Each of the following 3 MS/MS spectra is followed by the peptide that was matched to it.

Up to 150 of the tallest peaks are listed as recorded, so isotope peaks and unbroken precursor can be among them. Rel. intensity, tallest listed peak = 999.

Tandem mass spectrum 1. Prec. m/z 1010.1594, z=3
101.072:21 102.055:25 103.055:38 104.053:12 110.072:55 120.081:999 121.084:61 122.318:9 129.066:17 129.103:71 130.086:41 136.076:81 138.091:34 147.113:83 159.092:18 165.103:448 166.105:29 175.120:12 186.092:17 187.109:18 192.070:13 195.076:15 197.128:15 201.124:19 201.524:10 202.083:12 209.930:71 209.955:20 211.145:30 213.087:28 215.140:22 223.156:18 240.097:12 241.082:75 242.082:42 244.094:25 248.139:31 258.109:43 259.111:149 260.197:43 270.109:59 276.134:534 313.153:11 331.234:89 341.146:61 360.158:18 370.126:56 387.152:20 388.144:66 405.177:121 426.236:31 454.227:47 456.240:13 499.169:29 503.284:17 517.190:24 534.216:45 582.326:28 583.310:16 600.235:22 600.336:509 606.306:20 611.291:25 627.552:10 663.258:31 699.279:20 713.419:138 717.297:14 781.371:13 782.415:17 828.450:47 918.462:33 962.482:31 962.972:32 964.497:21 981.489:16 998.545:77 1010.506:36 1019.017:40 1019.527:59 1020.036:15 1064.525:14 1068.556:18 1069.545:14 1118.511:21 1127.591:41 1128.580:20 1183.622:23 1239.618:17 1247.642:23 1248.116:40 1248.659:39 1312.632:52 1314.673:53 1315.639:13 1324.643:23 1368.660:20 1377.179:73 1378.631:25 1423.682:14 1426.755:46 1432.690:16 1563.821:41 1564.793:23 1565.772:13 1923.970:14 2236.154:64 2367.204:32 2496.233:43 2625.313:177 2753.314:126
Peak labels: immonium Q at 101.072; immonium E at 102.055; immonium H at 110.072; immonium F at 120.081; immonium F M+1 at 121.084; y1-H2O at 129.103; y1-NH3 at 130.086; y1 at 147.113; immonium W at 159.092; internal SV at 187.109; internal TV at 201.124; internal IP at 211.145; internal QE-H2O at 240.097; internal GDA at 244.094; a2 at 248.139; internal QE at 258.109; b2-NH3 at 259.111; y2 at 260.197; internal PGD at 270.109; b2 at 276.134; y3 at 331.234; internal PGDA at 341.146; internal QEE at 387.152; b3-NH3 at 388.144; b3 at 405.177; internal PGDAL at 454.227; y5 at 503.284; b4-NH3 at 517.190; b4 at 534.216; y6-H2O at 582.326; y6-NH3 at 583.310; y6 at 600.336; b5 at 663.258; y7 at 713.419; y14++ at 782.415; y8 at 828.450; y17++ at 962.482; y10 at 998.545; y18++ at 1019.017; y18++ M+1 at 1019.527; y18++ M+2 at 1020.036; y19++ at 1068.556; y11 at 1127.591; y21++ at 1183.622; y22-NH3++ at 1239.618; y22++ at 1248.116; y23++ at 1312.632; y24-NH3++ at 1368.660; y24++ at 1377.179; y13 at 1426.755; b25-H2O++ at 1432.690; y14 at 1563.821; y17 at 1923.970; y24 at 2753.314
Suggested sequence: FQEEEETVLC[+71.0371]SVHLWEGLDIPGDALK
Est. probability: 90%
Species: Bacillus subtilis

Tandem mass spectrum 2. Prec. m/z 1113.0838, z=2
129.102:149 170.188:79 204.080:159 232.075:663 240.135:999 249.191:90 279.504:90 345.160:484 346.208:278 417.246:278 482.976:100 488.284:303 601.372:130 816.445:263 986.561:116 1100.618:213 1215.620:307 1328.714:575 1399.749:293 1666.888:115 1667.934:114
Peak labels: y1-H2O at 129.102; a2 at 204.080; b2 at 232.075; b3 at 345.160; y3 at 346.208; y4 at 417.246; y5 at 488.284; y6 at 601.372; y8 at 816.445; y10 at 986.561; y11 at 1100.618; y12 at 1215.620; y13 at 1328.714; y14 at 1399.749; y17 at 1666.888
Suggested sequence: GC[+71.0371]IVDGPLALDNAVSQIAAAQK
Est. probability: 90%
Species: Bacillus subtilis

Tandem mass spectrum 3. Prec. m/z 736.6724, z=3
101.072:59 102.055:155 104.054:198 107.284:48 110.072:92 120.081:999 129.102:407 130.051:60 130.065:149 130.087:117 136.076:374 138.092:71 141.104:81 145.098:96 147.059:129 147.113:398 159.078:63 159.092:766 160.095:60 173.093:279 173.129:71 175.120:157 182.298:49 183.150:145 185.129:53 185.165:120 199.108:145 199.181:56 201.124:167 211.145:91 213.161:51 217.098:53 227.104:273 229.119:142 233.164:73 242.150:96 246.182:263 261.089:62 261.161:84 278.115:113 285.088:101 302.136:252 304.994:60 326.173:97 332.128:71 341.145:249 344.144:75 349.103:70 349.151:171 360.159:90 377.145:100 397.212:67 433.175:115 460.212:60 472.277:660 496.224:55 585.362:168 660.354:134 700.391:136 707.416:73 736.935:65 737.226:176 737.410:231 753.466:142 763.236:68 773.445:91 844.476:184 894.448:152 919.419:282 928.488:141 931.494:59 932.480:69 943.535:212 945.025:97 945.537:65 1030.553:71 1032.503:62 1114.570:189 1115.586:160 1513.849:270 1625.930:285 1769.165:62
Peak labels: immonium E at 102.055; immonium M at 104.054; y1-H2O at 129.102; y1-NH3 at 130.087; a1 at 147.059; y1 at 147.113; immonium W at 159.092; immonium W M+1 at 160.095; y2 at 246.182; internal DLP at 326.173; internal DID at 344.144; b2 at 349.103; internal DML at 360.159; y4 at 472.277; y5 at 585.362; y6 at 700.391; y9 at 1114.570
Suggested sequence: C[+71.0371]C[+71.0371]ESGDMLIWDIDLPEVK
Est. probability: 90%
Species: Bacillus subtilis

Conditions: The sample was sourced from Bacillus subtilis subsp. subtilis str. 168. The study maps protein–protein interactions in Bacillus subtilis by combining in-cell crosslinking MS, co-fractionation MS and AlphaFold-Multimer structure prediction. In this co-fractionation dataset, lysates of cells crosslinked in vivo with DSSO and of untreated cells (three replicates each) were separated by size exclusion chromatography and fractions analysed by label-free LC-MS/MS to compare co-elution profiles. The proteins were cleaved with trypsin. Instrument = Q Exactive.